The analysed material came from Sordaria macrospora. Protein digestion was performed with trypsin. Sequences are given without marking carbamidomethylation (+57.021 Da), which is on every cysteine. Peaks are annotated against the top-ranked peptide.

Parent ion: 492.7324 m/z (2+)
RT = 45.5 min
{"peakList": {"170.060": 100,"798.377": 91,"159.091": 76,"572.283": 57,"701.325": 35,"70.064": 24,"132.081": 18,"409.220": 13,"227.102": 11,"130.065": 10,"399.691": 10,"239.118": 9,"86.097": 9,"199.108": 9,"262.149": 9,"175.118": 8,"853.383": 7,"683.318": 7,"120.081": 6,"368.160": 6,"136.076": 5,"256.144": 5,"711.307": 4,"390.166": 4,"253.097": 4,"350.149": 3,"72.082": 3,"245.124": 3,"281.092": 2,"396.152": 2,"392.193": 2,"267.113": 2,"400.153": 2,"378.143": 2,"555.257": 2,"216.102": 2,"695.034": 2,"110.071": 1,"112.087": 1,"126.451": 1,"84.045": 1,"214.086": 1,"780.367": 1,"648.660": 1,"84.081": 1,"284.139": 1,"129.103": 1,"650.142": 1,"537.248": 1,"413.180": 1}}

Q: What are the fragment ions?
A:
- 175.118: y(1) +R
- 262.149: y(2) +S
- 409.220: y(3) +F
- 572.283: y(4) +Y
- 701.325: y(5) +E
- 798.377: y(6) +P
- 399.691: y(6)^2+
- 284.139: b(2) +WP
- 413.180: b(3) +E
- 245.124: y(2)-17
- 392.193: y(3)-17
- 555.257: y(4)-17
- 683.318: y(5)-18
- 780.367: y(6)-18
- 256.144: a(2)
- 199.108: internal PE-28
- 227.102: internal PE
- 390.166: internal PEY
- 70.064: imm. P
- 84.045: imm. E-18
- 112.087: imm. R-17
- 120.081: imm. F
- 136.076: imm. Y
- 159.091: imm. W

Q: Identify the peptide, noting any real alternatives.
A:
1. WPEYFSR, probability 0.99

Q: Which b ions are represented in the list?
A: b2 and b3.

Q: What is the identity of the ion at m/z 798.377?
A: m/z 798.377 is identified as y(6), representing the last 6 residues (PEYFSR), charge 1+.

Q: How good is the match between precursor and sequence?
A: +0.1 ppm, based on a calculated m/z of 492.7323.